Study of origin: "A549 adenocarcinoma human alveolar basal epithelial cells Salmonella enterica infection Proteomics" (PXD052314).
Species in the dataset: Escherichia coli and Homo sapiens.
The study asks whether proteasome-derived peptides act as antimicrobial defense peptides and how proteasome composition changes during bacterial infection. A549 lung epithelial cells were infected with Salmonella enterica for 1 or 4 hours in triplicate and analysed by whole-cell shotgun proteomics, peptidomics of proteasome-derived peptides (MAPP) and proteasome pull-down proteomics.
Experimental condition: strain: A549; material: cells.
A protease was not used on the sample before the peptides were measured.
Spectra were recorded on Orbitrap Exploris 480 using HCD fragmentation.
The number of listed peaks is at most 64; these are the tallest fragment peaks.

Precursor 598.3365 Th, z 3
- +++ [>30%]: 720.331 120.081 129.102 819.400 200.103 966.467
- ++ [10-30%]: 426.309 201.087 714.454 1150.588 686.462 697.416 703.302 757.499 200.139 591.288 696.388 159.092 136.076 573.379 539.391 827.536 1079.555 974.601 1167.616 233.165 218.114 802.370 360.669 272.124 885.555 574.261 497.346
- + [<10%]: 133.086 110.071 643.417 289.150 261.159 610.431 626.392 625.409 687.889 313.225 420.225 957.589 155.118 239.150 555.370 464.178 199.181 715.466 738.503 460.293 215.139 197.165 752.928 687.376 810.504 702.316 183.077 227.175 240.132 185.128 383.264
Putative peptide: KQYGNEVFLAKLIAQA (high, 99%)
Modified residues: none | Elemental formula: C83H133N21O23 | Precursor error: -0.4 ppm | Matched intensity: 71% | From protein: T-complex protein 1 subunit theta (CCT8, P50990) | Location: 171-186
Peak annotations: 218.11 -> y2; 289.15 -> y3; 643.42 -> y6; 714.45 -> y7; 827.54 -> y8; 974.60 -> y9; 420.23 -> b3; 591.29 -> b5; 720.33 -> b6; 360.67 -> b6^2+; 819.40 -> b7; 966.47 -> b8; 1079.56 -> b9; 1150.59 -> b10; 696.39 -> b12^2+; 752.93 -> b13^2+; 200.10 -> y2-H2O; 201.09 -> y2-NH3; 272.12 -> y3-NH3; 626.39 -> y6-NH3; 810.50 -> y8-NH3; 239.15 -> b2-H2O; 240.13 -> b2-NH3; 120.08 -> b2-H2O^2+; 574.26 -> b5-NH3; 702.32 -> b6-H2O; 703.30 -> b6-NH3; 802.37 -> b7-NH3; 687.38 -> b12-H2O^2+; 185.13 -> int(LA); 199.18 -> int(LI-CO); 200.14 -> int(AK); 227.18 -> int(LI); 233.17 -> int(FL-CO); 261.16 -> int(FL); 313.23 -> int(LAK); 426.31 -> int(LAKL); 460.29 -> int(FLAK); 464.18 -> int(YGNE); 136.08 -> Y immonium